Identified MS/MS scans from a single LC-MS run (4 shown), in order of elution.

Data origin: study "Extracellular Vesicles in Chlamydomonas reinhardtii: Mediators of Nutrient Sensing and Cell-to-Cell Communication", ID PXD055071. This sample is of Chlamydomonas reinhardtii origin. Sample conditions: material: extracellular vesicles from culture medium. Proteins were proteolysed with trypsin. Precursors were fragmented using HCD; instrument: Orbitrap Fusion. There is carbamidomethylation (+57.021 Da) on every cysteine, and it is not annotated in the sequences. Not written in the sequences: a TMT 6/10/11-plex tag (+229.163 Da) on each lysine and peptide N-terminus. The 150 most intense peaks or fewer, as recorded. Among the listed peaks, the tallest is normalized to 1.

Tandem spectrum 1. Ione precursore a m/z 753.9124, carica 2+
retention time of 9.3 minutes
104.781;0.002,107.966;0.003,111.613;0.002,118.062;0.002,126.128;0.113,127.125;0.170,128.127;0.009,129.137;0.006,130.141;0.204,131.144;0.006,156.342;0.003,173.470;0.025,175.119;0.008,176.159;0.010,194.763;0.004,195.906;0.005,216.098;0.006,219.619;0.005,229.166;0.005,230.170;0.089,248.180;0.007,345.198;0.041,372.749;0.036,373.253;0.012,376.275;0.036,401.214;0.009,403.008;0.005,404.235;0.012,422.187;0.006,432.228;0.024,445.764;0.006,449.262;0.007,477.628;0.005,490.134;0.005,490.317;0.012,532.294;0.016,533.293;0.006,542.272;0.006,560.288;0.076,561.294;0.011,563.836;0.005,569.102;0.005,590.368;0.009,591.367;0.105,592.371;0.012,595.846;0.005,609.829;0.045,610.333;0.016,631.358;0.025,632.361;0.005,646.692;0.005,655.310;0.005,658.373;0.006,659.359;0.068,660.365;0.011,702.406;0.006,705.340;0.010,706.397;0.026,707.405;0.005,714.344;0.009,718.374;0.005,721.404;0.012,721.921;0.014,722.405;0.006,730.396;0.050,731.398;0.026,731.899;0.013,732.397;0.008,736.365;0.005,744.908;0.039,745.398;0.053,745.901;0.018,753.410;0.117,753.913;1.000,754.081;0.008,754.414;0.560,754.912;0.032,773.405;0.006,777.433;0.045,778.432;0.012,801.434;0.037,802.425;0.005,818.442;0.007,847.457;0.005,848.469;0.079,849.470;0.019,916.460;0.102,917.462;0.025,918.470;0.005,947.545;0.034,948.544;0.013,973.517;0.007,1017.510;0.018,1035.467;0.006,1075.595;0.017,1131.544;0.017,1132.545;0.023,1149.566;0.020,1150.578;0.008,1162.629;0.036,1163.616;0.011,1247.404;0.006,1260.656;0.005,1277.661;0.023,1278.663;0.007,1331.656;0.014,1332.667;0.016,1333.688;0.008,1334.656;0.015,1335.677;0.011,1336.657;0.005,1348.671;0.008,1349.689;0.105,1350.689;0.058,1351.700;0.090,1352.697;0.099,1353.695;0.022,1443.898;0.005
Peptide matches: {"DSQVAADTNK": "firm"}
Monoisotopic mass: 1505.8091 Da
From protein: Peptidase C14 caspase domain-containing protein (CHLRE_12g517451v5, A0A2K3D3W9)
Residues whose order the peaks leave open: none
Labelled peaks: 753.913 (precursor++); 754.414 (precursor++ 13C); 130.141 (reporter ion); 127.125 (reporter ion); 126.128 (reporter ion); 591.367 (y3); 916.460 (b7); 230.170 (intact tag); 848.469 (y6); 560.288 (b3); 659.359 (b4); 745.398 (precursor-NH3++); 730.396 (b5); 777.433 (y5); 345.198 (b1); 744.908 (precursor-H2O++); 801.434 (b6); 1162.629 (y9); 376.275 (y1); 947.545 (y7); 754.912 (precursor++ 13C2); 706.397 (y4); 731.398 (b5 13C); 917.462 (b7 13C); 631.358 (a4); 432.228 (b2); 1132.545 (b9 13C); 849.470 (y6 13C); 1017.510 (b8); 745.901 (precursor-NH3++ 13C); 1131.544 (b9); 1075.595 (y8); 532.294 (a3); 948.544 (y7 13C); 404.235 (a2); 490.317 (y2); 592.371 (y3 13C); 778.432 (y5 13C); 561.294 (b3 13C); 660.365 (b4 13C); 128.127 (reporter ion); 732.397 (b5 13C2); 216.098 (int SQ); 129.137 (reporter ion); 131.144 (reporter ion); 533.293 (a3 13C); 542.272 (b3-H2O); 707.405 (y4 13C); 632.361 (a4 13C); 918.470 (b7 13C2)

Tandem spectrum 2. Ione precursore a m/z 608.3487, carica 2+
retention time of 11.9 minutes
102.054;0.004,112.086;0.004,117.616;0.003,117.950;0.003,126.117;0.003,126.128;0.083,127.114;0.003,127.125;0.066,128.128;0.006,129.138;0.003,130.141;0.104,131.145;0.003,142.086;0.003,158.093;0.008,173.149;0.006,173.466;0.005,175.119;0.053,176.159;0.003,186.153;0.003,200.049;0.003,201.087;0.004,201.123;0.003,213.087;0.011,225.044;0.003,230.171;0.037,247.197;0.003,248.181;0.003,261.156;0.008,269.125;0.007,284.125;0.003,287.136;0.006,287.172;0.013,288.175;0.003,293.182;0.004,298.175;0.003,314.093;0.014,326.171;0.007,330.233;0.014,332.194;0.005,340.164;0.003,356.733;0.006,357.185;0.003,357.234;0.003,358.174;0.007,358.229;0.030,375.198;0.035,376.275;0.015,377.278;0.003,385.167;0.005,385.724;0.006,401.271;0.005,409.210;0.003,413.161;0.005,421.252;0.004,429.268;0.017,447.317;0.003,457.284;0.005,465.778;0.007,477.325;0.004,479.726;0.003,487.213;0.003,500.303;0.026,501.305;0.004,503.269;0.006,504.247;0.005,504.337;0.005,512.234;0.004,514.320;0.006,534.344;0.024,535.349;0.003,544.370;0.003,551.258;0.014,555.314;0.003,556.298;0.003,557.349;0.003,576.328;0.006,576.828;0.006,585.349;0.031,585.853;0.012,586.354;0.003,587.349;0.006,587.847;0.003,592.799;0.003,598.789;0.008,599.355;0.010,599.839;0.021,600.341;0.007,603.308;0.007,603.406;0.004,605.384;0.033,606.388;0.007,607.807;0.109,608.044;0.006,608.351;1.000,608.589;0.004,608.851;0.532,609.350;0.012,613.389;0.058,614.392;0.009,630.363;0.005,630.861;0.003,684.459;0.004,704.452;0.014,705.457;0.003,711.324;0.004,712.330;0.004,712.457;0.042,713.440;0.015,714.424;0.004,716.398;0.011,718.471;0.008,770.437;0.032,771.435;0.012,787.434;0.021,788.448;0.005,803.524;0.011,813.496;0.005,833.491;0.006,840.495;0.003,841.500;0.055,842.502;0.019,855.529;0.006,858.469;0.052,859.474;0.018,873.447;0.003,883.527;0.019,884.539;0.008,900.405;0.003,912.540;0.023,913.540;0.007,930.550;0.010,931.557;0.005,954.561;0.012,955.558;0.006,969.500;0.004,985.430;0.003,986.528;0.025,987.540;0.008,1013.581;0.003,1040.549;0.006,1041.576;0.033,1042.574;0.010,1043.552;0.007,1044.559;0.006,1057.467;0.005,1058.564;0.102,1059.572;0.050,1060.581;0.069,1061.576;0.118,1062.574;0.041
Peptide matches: {"QAALVEAER": "firm"}
Monoisotopic mass: 1214.6822 Da
From protein: Flagellar radial spoke protein 2 (RSP2, Q6UBQ3)
Residues whose order the peaks leave open: none
Labelled peaks: 608.351 (precursor++); 608.851 (precursor++ 13C); 130.141 (reporter ion); 126.128 (reporter ion); 127.125 (reporter ion); 613.389 (b4); 841.500 (b6); 175.119 (y1); 858.469 (y8); 712.457 (b5); 230.171 (intact tag); 375.198 (y3); 1041.576 (b8); 358.229 (b1); 500.303 (b3); 912.540 (b7); 599.839 (precursor-NH3++); 787.434 (y7); 842.502 (b6 13C); 859.474 (y8 13C); 429.268 (b2); 330.233 (a1); 609.350 (precursor++ 13C2); 716.398 (y6); 1042.574 (b8 13C); 614.392 (b4 13C); 884.539 (a7); 158.093 (y1-NH3); 600.341 (precursor-NH3++ 13C); 913.540 (b7 13C); 358.174 (y3-NH3); 603.308 (y5); 287.136 (y2-NH3); 128.128 (reporter ion); 401.271 (a2); 504.247 (y4); 102.054 (imm(E)); 112.086 (imm(R-NH3)); 501.305 (b3 13C); 684.459 (a5); 357.185 (y3-H2O); 1013.581 (a8); 129.138 (reporter ion); 126.117 (reporter ion); 487.213 (y4-NH3); 131.145 (reporter ion)

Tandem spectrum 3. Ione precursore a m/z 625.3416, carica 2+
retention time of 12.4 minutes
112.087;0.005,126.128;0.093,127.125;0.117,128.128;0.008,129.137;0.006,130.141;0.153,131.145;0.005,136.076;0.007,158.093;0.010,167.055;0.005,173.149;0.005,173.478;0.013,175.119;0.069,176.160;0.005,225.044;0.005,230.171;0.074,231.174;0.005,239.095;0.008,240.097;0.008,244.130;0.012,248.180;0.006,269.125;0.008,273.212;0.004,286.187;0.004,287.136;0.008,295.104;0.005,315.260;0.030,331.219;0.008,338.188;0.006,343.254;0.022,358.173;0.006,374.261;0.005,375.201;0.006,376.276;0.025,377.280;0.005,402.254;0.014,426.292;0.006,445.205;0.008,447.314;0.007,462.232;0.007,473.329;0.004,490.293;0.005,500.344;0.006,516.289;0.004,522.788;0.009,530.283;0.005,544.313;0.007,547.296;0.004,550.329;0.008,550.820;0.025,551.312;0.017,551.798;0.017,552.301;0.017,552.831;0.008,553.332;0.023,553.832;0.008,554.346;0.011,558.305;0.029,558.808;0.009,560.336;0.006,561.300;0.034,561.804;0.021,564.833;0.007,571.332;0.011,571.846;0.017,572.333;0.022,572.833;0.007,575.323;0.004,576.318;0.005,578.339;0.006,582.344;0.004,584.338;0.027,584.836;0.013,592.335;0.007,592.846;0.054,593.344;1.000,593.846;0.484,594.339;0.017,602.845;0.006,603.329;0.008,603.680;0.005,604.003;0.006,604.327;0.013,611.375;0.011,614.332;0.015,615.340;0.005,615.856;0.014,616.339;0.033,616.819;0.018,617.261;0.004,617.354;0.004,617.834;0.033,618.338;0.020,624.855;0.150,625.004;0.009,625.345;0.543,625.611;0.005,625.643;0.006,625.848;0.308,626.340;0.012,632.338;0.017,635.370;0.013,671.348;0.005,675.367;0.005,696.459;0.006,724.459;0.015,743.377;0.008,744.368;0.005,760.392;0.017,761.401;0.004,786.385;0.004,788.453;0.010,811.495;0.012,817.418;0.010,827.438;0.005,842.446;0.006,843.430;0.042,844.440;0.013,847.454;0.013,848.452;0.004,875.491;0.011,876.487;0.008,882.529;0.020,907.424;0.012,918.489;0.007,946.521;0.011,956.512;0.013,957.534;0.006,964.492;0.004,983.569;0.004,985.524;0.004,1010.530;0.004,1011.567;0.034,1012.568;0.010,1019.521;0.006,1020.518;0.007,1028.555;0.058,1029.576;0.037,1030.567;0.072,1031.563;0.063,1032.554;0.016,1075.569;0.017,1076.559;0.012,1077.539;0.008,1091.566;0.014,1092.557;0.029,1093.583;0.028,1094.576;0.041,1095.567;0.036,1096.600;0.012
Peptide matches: {"LM(+15.99)QGLSAER": "good"}
Monoisotopic mass: 1248.6699 Da
From protein: PhoD-like phosphatase domain-containing protein (CHLRE_01g045150v5, A0A2K3E7N7)
Residues whose order the peaks leave open: none
Labelled peaks: 593.344 (precursor-CH4SO++); 625.345 (precursor++); 593.846 (precursor-CH4SO++ 13C); 625.848 (precursor++ 13C); 130.141 (reporter ion); 127.125 (reporter ion); 126.128 (reporter ion); 230.171 (intact tag); 175.119 (y1); 843.430 (y8-CH4SO); 1011.567 (b8-CH4SO); 616.339 (precursor-H2O++); 315.260 (a1); 343.254 (b1); 882.529 (b7-CH4SO); 616.819 (precursor-NH3++); 760.392 (y7); 1075.569 (b8); 632.338 (y6); 614.332 (y6-H2O); 724.459 (b5-CH4SO); 844.440 (y8-CH4SO 13C); 907.424 (y8); 554.346 (b3-CH4SO); 875.491 (b6); 946.521 (b7); 611.375 (b4-CH4SO); 1012.568 (b8-CH4SO 13C); 788.453 (b5); 158.093 (y1-NH3); 445.205 (y4-NH3); 743.377 (y7-NH3); 287.136 (y2-NH3); 876.487 (b6 13C); 128.128 (reporter ion); 462.232 (y4); 129.137 (reporter ion); 358.173 (y3-NH3); 375.201 (y3); 426.292 (b2-CH4SO); 112.087 (imm(R-NH3)); 490.293 (b2); 131.145 (reporter ion); 675.367 (b4); 231.174 (intact tag 13C); 615.340 (y6-H2O 13C); 761.401 (y7 13C); 575.323 (y5)

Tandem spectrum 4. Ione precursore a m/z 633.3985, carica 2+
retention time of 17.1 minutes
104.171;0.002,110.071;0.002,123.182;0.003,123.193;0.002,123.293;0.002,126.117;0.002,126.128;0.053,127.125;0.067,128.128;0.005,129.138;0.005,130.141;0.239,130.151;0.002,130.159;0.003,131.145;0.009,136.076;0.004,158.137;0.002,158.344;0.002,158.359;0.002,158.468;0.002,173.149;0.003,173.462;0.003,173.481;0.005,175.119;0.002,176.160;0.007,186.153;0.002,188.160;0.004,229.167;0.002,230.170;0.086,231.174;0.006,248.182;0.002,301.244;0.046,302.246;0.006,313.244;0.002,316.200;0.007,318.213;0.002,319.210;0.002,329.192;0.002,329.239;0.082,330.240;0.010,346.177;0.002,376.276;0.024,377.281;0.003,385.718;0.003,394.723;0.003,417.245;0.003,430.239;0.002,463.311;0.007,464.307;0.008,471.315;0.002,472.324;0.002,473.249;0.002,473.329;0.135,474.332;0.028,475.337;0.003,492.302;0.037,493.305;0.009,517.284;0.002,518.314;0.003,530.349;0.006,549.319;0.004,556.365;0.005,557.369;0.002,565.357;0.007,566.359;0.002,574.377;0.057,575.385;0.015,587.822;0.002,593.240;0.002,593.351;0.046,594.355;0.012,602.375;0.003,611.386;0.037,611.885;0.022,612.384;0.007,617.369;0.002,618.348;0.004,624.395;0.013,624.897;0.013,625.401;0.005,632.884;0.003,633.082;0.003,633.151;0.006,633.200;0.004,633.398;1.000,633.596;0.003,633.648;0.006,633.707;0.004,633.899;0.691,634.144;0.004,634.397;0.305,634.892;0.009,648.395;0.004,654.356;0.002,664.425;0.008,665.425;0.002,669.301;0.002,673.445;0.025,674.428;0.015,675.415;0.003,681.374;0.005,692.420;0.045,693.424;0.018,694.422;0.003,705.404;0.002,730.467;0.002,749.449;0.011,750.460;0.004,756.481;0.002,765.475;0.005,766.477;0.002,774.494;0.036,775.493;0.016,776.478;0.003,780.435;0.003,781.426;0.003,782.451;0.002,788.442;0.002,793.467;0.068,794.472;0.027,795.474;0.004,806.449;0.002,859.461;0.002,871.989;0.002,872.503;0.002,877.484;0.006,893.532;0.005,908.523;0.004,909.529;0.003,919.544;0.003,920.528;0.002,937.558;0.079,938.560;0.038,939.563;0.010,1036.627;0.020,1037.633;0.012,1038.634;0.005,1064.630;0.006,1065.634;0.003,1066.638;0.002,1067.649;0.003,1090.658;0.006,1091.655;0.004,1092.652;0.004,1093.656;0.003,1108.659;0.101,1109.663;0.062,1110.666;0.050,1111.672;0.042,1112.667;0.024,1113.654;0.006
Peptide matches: {"VYTVTPK": "firm"}
Monoisotopic mass: 1264.7797 Da
From protein: Small ribosomal subunit protein uS12c (rps12, P14149)
Residues whose order the peaks leave open: none
Labelled peaks: 633.398 (precursor++); 130.141 (reporter ion); 473.329 (y2); 230.170 (intact tag); 329.239 (b1); 937.558 (y6); 793.467 (b5); 127.125 (reporter ion); 574.377 (y3); 126.128 (reporter ion); 593.351 (b3); 301.244 (a1); 692.420 (b4); 938.560 (y6 13C); 492.302 (b2); 774.494 (y5); 474.332 (y2 13C); 794.472 (b5 13C); 673.445 (y4); 376.276 (y1); 693.424 (b4 13C); 775.493 (y5 13C); 575.385 (y3 13C); 624.395 (precursor-H2O++); 624.897 (precursor-H2O++ 13C); 594.355 (b3 13C); 939.563 (y6 13C2); 330.240 (b1 13C); 131.145 (reporter ion); 493.305 (b2 13C); 464.307 (a2); 664.425 (a4); 565.357 (a3); 231.174 (intact tag 13C); 302.246 (a1 13C); 128.128 (reporter ion); 556.365 (y3-H2O); 625.401 (precursor-H2O++ 13C2); 765.475 (a5); 129.138 (reporter ion); 795.474 (b5 13C2); 136.076 (imm(Y)); 475.337 (y2 13C2); 919.544 (y6-H2O); 377.281 (y1 13C); 694.422 (b4 13C2); 665.425 (a4 13C); 766.477 (a5 13C); 557.369 (y3-H2O 13C); 126.117 (reporter ion); 756.481 (y5-H2O); 872.503 (b6-H2O); 920.528 (y6-NH3); 566.359 (a3 13C)